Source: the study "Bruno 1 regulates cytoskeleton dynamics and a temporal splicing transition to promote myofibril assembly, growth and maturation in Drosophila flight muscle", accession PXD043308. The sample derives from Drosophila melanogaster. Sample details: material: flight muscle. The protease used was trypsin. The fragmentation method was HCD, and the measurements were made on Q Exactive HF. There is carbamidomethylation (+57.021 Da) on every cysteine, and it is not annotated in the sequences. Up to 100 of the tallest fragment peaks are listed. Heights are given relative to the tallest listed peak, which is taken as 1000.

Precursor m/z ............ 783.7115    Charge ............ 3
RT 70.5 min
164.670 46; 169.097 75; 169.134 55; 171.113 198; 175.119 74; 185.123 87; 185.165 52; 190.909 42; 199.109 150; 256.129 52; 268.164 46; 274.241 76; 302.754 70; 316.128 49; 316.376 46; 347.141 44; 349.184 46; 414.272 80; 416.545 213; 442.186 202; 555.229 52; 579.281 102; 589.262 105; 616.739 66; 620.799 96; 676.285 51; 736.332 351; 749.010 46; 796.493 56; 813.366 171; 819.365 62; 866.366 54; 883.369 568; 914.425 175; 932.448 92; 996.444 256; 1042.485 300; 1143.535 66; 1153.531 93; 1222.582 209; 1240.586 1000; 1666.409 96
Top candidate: LAM[Oxidation]QEFM[Oxidation]ILPTGATSFTEAMK
Posterior probability: 0.99
Close rivals: -
PTMs: oxidation on M3 and oxidation on M7 | Chemical formula: C103H165N23O33S3 | Monoisotopic mass: 2348.1102 Da | Error: +1.0 ppm | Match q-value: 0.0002 | Species: Drosophila melanogaster | Residues the ladder does not order: L1-E5, G12-A13, S15-F16, T17-E18, A19-K21
Annotated peaks:
1240.586 y12
883.369 b7
736.332 b6
1042.485 y10
996.444 b8
1222.582 y12-H2O
171.113 int(PT-CO)
914.425 y8
813.366 y7
199.109 int(PT)
589.262 b5
579.281 y5
620.799 y12++
932.448 b8-CH4SO
1143.535 y11
819.365 b7-CH4SO
256.129 int(PTG)
349.184 y3
268.164 b3-CH4SO
347.141 int(AM[Oxidation]Q)